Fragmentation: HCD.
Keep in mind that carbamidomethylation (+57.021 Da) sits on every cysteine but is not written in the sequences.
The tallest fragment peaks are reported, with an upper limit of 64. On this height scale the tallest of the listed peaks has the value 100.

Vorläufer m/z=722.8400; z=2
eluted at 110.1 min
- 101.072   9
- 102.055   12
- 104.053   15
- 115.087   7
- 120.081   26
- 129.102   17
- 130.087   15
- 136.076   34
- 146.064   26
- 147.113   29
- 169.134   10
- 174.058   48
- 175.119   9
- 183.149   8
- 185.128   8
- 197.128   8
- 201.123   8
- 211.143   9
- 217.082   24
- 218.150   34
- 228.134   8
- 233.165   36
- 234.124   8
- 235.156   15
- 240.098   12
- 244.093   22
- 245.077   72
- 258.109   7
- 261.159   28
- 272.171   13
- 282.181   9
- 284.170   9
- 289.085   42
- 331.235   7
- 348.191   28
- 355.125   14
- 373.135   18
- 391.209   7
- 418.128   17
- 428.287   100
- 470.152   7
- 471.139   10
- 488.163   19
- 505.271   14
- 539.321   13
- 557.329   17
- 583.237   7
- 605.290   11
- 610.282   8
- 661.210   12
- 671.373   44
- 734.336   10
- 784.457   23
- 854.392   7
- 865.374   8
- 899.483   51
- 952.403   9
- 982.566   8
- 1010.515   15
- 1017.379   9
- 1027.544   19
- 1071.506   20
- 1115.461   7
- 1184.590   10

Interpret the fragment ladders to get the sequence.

With m/z 722.8400 and charge 2+, the precursor has a neutral mass of 1443.665 Da.

y fragments, read from the C-terminus, starting with one water and one proton (19.018):
y1 147.113: +128.095 = K
y2 218.150: +71.037 = A
y3 331.235: +113.085 = L/I
y4 428.287: +97.052 = P
y5 557.329: +129.042 = E
y6 671.373: +114.044 = N
y7 784.457: +113.084 = L/I
y8 899.483: +115.026 = D
y9 1027.544: +128.061 = Q
Delta (MH+ - last y): 417.13 = residues left unassigned

The b ladder begins at 1.007 (a proton) and is read from the N-terminus:
b1 174.058: +173.051 = M with the terminal +42.01
b2 289.085: +115.027 = D
b3 418.128: +129.043 = E
b5 661.210: +243.082 = maybe D + Q, or E + N, or G + W; order not shown
b(n) 1017.379: +356.169 = residues left unassigned

The matched sequence, (ac)-MDEQDLNEPLAK, has a theoretical mass of 1443.655 Da. Telling L from I takes more than these masses.

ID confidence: good
Marked peaks: immonium Q = 101.072; immonium E = 102.055; immonium M = 104.053; y1-H2O = 129.102; y1-NH3 = 130.087; a1 = 146.064; y1 = 147.113; b1 = 174.058; int(PL-CO) = 183.149; int(LA) = 185.128; y2-NH3 = 201.123; int(PL) = 211.143; int(DE-CO) = 217.082; y2 = 218.150; int(LN) = 228.134; int(EQ-H2O) = 240.098; int(QD) = 244.093; int(DE) = 245.077; int(EQ) = 258.109; int(PLA) = 282.181; b2 = 289.085; y3 = 331.235; int(DEQ-H2O) = 355.125; int(DEQ) = 373.135; b3 = 418.128; y4 = 428.287; int(DEQD) = 488.163; y9-H2O²⁺ = 505.271; y5-H2O = 539.321; y5 = 557.329; b5 = 661.210; y6 = 671.373; y7 = 784.457; y8 = 899.483; y9-NH3 = 1010.515; b8 = 1017.379; y9 = 1027.544